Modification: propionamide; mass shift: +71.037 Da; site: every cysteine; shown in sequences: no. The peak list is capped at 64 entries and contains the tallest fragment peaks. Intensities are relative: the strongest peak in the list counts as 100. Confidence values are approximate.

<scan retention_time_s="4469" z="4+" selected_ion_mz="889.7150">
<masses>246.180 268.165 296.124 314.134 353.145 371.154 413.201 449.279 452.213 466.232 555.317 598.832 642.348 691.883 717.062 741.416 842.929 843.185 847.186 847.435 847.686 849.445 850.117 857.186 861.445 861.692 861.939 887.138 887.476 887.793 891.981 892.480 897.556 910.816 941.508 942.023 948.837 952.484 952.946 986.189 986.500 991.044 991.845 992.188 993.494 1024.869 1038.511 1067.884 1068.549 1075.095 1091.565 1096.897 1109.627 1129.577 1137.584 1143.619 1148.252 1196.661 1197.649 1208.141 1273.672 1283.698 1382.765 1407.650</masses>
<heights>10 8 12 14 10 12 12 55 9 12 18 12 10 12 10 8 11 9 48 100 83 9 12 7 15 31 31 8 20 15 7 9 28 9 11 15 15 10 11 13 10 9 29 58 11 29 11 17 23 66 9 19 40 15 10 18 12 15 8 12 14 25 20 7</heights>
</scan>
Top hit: IGPSEVENALMEHPAVVETAVVSSPDPIRGEVVK
Estimated confidence: 99%
Modifications: none; Mass error: +0.5 ppm; Intensity explained: 78%; Bond coverage: 23 of 33; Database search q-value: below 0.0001; Precursor neutral mass: 3554.831 Da
Assigned peaks: 246.180 is y2 | 897.556 is y8 | 449.279 is y8++ | 1109.627 is y10 | 555.317 is y10++ | 1196.661 is y11 | 598.832 is y11++ | 1283.698 is y12 | 642.348 is y12++ | 1382.765 is y13 | 691.883 is y13++ | 741.416 is y14++ | 891.981 is y17++ | 941.508 is y18++ | 991.044 is y19++ | 1075.095 is y21++ | 717.062 is y21+++ | 1143.619 is y22++ | 1208.141 is y23++ | 1273.672 is y24++ | 849.445 is y24+++ | 887.138 is y25+++ | 910.816 is y26+++ | 948.837 is y27+++ | 991.845 is y28+++ | 1024.869 is y29+++ | 1067.884 is y30+++ | 1096.897 is y31+++ | 847.186 is y32++++ | 1148.252 is y33+++ | 861.445 is y33++++ | 268.165 is b3 | 1407.650 is b13 | 466.232 is b5-H2O | 993.494 is b10-NH3 | 296.124 is internal PSE-H2O | 314.134 is internal PSE | 371.154 is internal GPSE | 413.201 is internal PSEV | 847.435 is y32++++ iso1 | 847.686 is y32++++ iso2 | 861.692 is y33++++ iso1 | 861.939 is y33++++ iso2 | 887.476 is y25+++ iso1 | 892.480 is y17++ iso1

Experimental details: Sample origin: Bos taurus. Conditions of this sample: strain: German Holstein; material: kidney cortex and medulla; medium: total mixed ration, 15% crude protein. The digest was prepared with trypsin. The measurements were made on Q Exactive HF.